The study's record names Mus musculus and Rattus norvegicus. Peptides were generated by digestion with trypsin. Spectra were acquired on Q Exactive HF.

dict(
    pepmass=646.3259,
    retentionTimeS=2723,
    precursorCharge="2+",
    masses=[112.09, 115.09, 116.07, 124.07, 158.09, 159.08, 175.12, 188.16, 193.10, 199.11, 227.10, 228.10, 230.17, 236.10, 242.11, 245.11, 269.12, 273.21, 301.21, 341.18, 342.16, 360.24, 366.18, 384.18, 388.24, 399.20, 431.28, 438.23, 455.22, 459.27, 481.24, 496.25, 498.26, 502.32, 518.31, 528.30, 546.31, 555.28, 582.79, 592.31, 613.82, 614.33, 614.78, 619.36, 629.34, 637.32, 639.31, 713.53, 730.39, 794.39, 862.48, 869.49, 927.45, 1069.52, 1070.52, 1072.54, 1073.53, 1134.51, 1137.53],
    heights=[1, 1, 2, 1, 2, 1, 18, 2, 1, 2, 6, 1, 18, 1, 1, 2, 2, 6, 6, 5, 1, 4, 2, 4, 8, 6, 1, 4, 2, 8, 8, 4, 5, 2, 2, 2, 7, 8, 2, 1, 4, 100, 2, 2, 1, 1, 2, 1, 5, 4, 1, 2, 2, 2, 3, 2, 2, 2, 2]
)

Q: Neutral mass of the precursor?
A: 1290.637 Da, i.e. (m/z − 1.00728) × 2.

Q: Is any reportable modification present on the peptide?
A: Yes, namely a TMT 6/10/11-plex tag on the N-terminus and oxidation on M6.

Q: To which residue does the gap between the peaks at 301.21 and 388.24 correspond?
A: Here the gap is 87.03, a match for serine (S) with its residue mass of 87.03.

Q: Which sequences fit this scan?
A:
- [TMT6plex]-ASASTM[Oxidation]PPER (very strong, 99%)

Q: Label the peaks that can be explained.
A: 112.09 [imm. R-NH3], 158.09 [y1-NH3], 175.12 [y1], 230.17 [cleaved tag], 273.21 [a1], 301.21 [b1], 360.24 [a2], 384.18 [y3-NH3], 388.24 [b2], 431.28 [a3], 459.27 [b3], 481.24 [y4-NH3], 498.26 [y4], 518.31 [a4], 528.30 [b4-H2O], 546.31 [b4], 614.33 [precursor-CH4SO++], 629.34 [b5-H2O], 637.32 [precursor-H2O++], 730.39 [b6-CH4SO], 794.39 [b6], 927.45 [y9-CH4SO]

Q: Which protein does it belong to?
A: Mitochondrial antiviral-signaling protein (Mavs, Q66HG9, Rattus norvegicus), residues 350 to 359.

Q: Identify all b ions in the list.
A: b1, b2, b3, b4 and b6.

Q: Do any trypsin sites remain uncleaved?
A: Zero missed sites.